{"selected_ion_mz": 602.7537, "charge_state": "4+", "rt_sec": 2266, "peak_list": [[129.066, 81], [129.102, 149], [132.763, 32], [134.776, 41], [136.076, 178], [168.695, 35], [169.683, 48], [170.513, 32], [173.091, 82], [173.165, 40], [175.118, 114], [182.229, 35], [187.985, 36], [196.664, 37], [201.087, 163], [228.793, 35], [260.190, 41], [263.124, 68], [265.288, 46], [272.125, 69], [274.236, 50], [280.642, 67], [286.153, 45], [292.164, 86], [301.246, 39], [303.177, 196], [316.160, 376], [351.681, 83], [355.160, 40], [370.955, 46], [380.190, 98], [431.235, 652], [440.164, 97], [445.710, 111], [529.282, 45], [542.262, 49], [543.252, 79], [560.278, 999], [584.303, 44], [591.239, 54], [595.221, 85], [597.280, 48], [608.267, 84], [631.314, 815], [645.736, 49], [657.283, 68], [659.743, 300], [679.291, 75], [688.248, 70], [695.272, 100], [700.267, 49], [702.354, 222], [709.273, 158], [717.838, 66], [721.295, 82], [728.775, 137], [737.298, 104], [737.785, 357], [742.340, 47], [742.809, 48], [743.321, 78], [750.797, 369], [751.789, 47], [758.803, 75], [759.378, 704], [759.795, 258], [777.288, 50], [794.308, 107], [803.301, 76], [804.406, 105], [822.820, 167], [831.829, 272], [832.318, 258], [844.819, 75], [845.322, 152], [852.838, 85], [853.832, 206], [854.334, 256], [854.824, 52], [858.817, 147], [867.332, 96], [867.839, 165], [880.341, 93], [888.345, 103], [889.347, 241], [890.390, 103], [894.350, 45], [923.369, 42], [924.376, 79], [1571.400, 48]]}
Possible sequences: {"YKDSNEGEQNEVTMGAAEQQR with an aluminium ion in place of three protons (+23.958 Da); the site is not settled": 0.90}
From protein: Pre-mRNA-splicing factor ATP-dependent RNA helicase-like protein cdc28 (cdc28, Q10752); Location: 328-348; Species: Schizosaccharomyces pombe; Neutral mass: 2406.986 Da
Fragment ions:
mz,ion
129.066,internal-GA
136.076,imm. Y
173.091,internal-AE-CO
175.118,y1
201.087,internal-AE
272.125,y4-NH3²⁺
280.642,y4²⁺
286.153,y2-NH3
292.164,b2
303.177,y2
316.160,y5²⁺
351.681,y6²⁺
380.190,y7²⁺
431.235,y3
445.710,y8²⁺
542.262,y4-H2O
543.252,y4-NH3
560.278,y4
591.239,b5-NH3
608.267,b5
631.314,y5
659.743,b11²⁺
679.291,y12²⁺
700.267,b12-H2O²⁺
702.354,y6
709.273,b12²⁺
737.298,b6
742.340,y7-NH3
743.321,y13²⁺
750.797,b13-H2O²⁺
759.378,y7
759.795,b13²⁺
844.819,b15-H2O²⁺
845.322,b15-NH3²⁺
853.832,b15²⁺
854.334,b15²⁺+i
880.341,b16-H2O²⁺
889.347,b16²⁺
923.369,b8

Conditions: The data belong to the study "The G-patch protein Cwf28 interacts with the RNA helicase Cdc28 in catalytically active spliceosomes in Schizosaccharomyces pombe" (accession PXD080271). Sample origin: Schizosaccharomyces pombe. The study asks which proteins associate with the essential fission yeast G-patch protein Cwf28, to place it within the spliceosome. Native Cwf28-containing complexes were isolated by tandem affinity purification from a TAP-tagged strain and identified by LC-MS/MS. Two biological replicates were each measured in technical duplicate, with no control pulldown. Experimental condition: strain: h- cwf28-TAP::KanMX4; genotype: Cwf28 C-terminally TAP-tagged; material: tandem affinity purification eluate from cells; treatment: bait: Cwf28-TAP; medium: YE + 5S, 32 °C; extract: tandem affinity purification, tryptic digest. The digesting enzyme was trypsin. Instrument = LTQ Orbitrap Elite; fragmentation = HCD.